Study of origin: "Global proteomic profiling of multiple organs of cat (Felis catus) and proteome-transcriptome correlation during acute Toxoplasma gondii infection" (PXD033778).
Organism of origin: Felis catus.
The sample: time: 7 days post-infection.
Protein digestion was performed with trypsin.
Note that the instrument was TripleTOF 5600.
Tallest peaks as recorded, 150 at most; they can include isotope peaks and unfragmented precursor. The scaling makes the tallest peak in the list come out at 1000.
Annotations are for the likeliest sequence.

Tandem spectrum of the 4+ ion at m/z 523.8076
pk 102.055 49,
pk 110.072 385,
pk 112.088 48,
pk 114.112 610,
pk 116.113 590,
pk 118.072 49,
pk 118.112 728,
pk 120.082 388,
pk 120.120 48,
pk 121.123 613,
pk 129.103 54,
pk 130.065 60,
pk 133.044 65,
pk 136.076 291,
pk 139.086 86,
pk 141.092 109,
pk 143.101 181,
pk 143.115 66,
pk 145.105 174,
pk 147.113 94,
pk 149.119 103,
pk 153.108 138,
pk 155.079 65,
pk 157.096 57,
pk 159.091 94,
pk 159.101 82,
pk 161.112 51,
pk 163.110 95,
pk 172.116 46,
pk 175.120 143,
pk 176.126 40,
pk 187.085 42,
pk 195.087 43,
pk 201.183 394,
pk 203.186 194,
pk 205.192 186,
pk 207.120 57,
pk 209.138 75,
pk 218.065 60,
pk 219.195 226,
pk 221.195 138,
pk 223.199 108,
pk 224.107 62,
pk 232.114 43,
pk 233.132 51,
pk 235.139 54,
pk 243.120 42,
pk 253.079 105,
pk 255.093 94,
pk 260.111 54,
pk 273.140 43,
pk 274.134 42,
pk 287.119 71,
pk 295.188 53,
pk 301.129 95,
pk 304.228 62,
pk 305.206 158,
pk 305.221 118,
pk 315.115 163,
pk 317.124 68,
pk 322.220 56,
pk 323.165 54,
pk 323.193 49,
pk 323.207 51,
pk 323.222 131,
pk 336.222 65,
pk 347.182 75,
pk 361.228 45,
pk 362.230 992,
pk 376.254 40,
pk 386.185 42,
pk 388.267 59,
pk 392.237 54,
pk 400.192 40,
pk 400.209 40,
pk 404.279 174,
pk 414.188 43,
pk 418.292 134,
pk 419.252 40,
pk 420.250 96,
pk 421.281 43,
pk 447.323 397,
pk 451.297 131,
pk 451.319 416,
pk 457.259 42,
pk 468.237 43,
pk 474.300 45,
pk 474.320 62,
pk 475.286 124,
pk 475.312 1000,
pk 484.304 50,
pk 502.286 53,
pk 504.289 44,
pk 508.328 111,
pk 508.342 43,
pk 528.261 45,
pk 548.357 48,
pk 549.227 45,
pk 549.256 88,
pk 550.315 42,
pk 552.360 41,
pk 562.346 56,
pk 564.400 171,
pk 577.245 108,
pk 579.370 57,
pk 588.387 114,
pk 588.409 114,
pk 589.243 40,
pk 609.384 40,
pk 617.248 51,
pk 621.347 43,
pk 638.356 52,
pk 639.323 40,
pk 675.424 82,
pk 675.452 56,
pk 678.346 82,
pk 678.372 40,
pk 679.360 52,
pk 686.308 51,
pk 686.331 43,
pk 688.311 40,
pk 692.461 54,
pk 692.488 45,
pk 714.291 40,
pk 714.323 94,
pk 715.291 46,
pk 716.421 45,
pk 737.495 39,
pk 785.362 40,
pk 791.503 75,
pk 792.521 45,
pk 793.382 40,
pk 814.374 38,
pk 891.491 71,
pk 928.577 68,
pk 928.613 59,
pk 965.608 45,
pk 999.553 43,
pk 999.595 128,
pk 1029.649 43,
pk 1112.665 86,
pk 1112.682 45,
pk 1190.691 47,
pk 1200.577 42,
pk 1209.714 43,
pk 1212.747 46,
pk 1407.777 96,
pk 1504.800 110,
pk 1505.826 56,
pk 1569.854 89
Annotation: 451.319 [y1 +K[+304.2054]]; 564.400 [y2 +L]; 692.461 [y3 +Q]; 928.577 [y5 +HV]; 1407.777 [y9]; 1504.800 [y10 +P]; 502.286 [y10 3+]; 362.230 [b1 +[+304.2054]-G]; 475.312 [b2 +L]; 588.409 [b3 +L]; 675.424 [y3-NH3]; 447.323 [a2]; 317.124 [internal GC[+57.0215]V]; 577.245 [internal PGC[+57.0215]VY]; 110.072 [H immonium]; 133.044 [C(cam) immonium]; 136.076 [Y immonium]; 114.112 [reporter]; 116.113 [reporter]; 118.112 [reporter]; 120.120 [reporter]; 121.123 [reporter]
Call: [+304.2054]-GLLPGC[+57.0215]VYHVQLK[+304.2054]
Posterior probability: 0.99
Formula: C82[13C]14H158N24[15N]2O23S
Calculated monoisotopic mass: 2091.2124 Da
Precursor error: -5.3 ppm
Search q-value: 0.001
Neutral mass: 2091.201 Da